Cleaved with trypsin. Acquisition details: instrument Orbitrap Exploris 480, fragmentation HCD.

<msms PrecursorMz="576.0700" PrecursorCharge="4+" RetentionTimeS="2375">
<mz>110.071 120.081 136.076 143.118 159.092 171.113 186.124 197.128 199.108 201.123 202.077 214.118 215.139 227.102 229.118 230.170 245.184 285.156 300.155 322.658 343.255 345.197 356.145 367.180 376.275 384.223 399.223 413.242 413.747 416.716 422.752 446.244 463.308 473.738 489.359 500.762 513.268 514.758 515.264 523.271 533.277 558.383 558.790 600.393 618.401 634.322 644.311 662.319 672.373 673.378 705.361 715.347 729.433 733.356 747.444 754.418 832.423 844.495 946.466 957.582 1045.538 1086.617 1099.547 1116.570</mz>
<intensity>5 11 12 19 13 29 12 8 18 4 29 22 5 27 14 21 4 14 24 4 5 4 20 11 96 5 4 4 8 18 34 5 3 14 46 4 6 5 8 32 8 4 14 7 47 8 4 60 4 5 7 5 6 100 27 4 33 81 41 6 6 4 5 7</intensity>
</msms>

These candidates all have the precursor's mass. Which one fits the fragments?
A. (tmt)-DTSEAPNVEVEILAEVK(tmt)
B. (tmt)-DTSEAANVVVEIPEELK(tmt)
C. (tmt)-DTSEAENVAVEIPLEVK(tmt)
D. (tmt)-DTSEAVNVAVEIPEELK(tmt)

Option D: (tmt)-DTSEAVNVAVEIPEELK(tmt).

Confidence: 99%
Assigned peaks:
m/z 376.275: y1
m/z 489.359: y2
m/z 245.184: y2++
m/z 618.401: y3
m/z 747.444: y4
m/z 844.495: y5
m/z 422.752: y5++
m/z 957.582: y6
m/z 1086.617: y7
m/z 345.197: b1
m/z 446.244: b2
m/z 533.277: b3
m/z 662.319: b4
m/z 733.356: b5
m/z 832.423: b6
m/z 946.466: b7
m/z 1045.538: b8
m/z 1116.570: b9
m/z 600.393: y3-H2O
m/z 729.433: y4-H2O
m/z 413.747: y5-H2O++
m/z 515.264: b3-H2O
m/z 644.311: b4-H2O
m/z 715.347: b5-H2O
m/z 1099.547: b9-NH3
m/z 634.322: a4
m/z 705.361: a5
m/z 143.118: internal AV-CO
m/z 171.113: internal AV
m/z 186.124: internal VN-CO
m/z 199.108: internal PE-CO
m/z 201.123: internal VE-CO
m/z 214.118: internal VN
m/z 227.102: internal PE
m/z 229.118: internal VE
m/z 285.156: internal AVN
m/z 300.155: internal EAV
m/z 356.145: internal PEE
m/z 384.223: internal AVNV
m/z 399.223: internal VAVE
m/z 413.242: internal AVEI
m/z 230.170: whole tag